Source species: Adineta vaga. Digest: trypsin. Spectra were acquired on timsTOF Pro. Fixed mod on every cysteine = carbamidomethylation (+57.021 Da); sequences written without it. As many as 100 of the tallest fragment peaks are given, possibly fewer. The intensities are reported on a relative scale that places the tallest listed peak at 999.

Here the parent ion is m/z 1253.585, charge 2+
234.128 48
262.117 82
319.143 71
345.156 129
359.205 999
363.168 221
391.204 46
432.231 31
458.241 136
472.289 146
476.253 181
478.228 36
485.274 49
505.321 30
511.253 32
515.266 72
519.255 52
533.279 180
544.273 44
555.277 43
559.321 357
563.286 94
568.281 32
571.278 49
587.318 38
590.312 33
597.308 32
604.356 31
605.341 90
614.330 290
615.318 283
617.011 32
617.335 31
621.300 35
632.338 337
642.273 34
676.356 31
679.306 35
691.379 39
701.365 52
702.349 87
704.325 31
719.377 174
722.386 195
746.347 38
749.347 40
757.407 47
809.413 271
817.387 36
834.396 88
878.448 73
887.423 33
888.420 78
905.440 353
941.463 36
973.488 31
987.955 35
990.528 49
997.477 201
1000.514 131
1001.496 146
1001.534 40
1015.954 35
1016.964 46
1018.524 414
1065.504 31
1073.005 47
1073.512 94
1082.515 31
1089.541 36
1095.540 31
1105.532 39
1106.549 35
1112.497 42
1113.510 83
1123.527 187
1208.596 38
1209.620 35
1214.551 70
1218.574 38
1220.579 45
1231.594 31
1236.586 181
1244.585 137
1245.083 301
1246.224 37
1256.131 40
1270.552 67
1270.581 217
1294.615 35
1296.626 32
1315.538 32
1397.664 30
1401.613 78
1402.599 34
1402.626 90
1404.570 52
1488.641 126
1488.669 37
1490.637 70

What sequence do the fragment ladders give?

Precursor: m/z 1253.585; charge: 2+; neutral mass: 2505.155 Da.

y fragments, read from the C-terminus, starting with one water and one proton (19.018):
y? 359.205: +340.187 = a gap of unknown composition
y? 472.289: +113.084 = L/I
y? 559.321: +87.032 = S
y? 722.386: +163.065 = Y
y? 809.413: +87.027 = S
y? 997.477: +188.064 = a gap, perhaps G + M, or S + T
y? 1112.497: +115.020 = D
y? 1270.581: +158.084 = a gap, perhaps A + S, or G + T
y? 1401.613: +131.032 = M
y? 1488.641: +87.028 = S
From the final y ion to the whole peptide (MH+): 1017.52 = a gap of unknown composition

b ladder from the N-terminus, baseline proton = 1.007:
b2 262.117: +261.110 = a gap, perhaps F + N
b3 363.168: +101.051 = T
b4 476.253: +113.085 = L/I
b5 533.279: +57.026 = G
b6 632.338: +99.059 = V
b7 719.377: +87.039 = S
b8 834.396: +115.019 = D
b9 905.440: +71.044 = A
b10 1018.524: +113.084 = L/I
b12 1236.586: +218.062 = a gap, perhaps A + M(+15.99), or M + S

Reading, N- to C-terminus: (261.110 Da)TLGVSDALSM(158.084 Da)D(188.064 Da)SYSL(340.187 Da) (unresolved stretches are given as masses). Read L as L or I.

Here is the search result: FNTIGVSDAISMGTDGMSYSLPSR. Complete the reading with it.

261.110: FN, 261.111 by calculation
158.084: GT, 158.069 by calculation
188.064: GM, 188.062 by calculation
340.187: PSR, 340.186 by calculation
Whole peptide: calculated 2505.152 Da, measured 2505.155.

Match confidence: confident, 99%
Identified fragments: 359.205 -> y3; 1018.524 -> b10; 559.321 -> y5; 905.440 -> b9; 632.338 -> b6; 1245.083 -> precursor-NH3++; 614.330 -> b6-H2O; 615.318 -> b6-NH3; 809.413 -> y7; 363.168 -> b3; 1270.581 -> y12; 997.477 -> y9; 722.386 -> y6; 476.253 -> b4; 1236.586 -> b12; 533.279 -> b5; 719.377 -> b7; 472.289 -> y4; 1001.496 -> b10-NH3; 1244.585 -> precursor-H2O++; 458.241 -> b4-H2O; 1000.514 -> b10-H2O; 345.156 -> b3-H2O; 1488.641 -> y14; 1402.626 -> y13 isotope; 834.396 -> b8; 702.349 -> b7-NH3; 262.117 -> b2; 1401.613 -> y13; 888.420 -> b9-NH3; 515.266 -> b5-H2O; 701.365 -> b7-H2O; 990.528 -> a10; 234.128 -> a2; 1112.497 -> y10; 691.379 -> a7; 1105.532 -> b11; 1218.574 -> b12-H2O; 1208.596 -> a12; 817.387 -> b8-NH3; 1015.954 -> y20++; 887.423 -> b9-H2O